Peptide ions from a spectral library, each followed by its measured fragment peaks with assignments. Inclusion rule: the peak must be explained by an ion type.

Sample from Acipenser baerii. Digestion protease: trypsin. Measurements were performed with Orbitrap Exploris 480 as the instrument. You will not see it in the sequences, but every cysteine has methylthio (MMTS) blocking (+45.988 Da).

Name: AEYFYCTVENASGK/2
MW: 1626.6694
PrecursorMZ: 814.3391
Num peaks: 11
120.081 446 F immonium
136.076 999 Y immonium
147.113 230 y1
291.167 109 y3
364.150 312 b3
605.288 221 y6
704.357 137 y7
805.408 251 y8
954.399 623 y9
1099.458 68 y10-18
1117.465 605 y10
Probability correct: 99%

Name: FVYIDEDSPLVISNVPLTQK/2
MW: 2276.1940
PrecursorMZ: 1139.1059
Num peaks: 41
120.081 88 F immonium
136.076 213 Y immonium
147.113 28 y1
183.149 26 PL-28 internal
211.144 43 PL internal
219.149 180 a2
230.113 23 TQ internal
245.077 31 DE internal
247.144 314 b2
258.144 36 y2-17
263.139 29 VY internal
275.172 46 y2
310.212 42 PLV internal
360.101 24 DED internal
376.220 136 y3
410.207 294 b3
440.250 43 PLTQ internal
473.189 25 IDED internal
489.302 22 y4
521.224 27 YIDE internal
568.344 78 y5-18
586.356 999 y5
624.374 36 PLVISN internal
638.318 41 b5
685.423 100 y6
767.356 22 b6
799.468 66 y7
886.500 369 y8
925.501 22 y17-18^2+
951.410 26 b8-18
969.414 51 b8
999.584 325 y9
1066.479 26 b9
1098.653 114 y10
1179.560 42 b10
1278.626 28 b11
1308.789 387 y12
1395.819 150 y13
1510.851 107 y14
1639.890 54 y15
1754.914 133 y16
Probability correct: 99%